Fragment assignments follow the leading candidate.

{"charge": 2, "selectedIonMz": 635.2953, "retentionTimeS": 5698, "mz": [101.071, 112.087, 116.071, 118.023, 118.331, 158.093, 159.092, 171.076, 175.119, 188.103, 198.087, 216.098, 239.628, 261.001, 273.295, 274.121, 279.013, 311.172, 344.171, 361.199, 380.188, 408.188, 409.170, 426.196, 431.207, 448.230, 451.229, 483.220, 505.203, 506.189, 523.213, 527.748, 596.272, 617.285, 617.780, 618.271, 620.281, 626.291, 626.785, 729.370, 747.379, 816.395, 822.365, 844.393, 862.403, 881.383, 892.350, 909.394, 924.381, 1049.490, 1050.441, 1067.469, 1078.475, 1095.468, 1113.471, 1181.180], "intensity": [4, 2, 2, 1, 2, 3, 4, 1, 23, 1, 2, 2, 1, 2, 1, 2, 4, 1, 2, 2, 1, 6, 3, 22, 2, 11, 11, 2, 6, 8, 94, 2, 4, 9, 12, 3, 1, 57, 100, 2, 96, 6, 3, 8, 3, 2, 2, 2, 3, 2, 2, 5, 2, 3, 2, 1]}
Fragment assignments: no ion series assigned
Likeliest peptide: unidentified
Measured neutral mass: 1268.576 Da

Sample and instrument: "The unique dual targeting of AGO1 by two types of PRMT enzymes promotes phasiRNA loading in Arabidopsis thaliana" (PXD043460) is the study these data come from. The sample was taken from Arabidopsis thaliana. Experimental condition: extract: in-gel trypsin digest. Cleaved with trypsin. The instrument in this experiment was Q Exactive.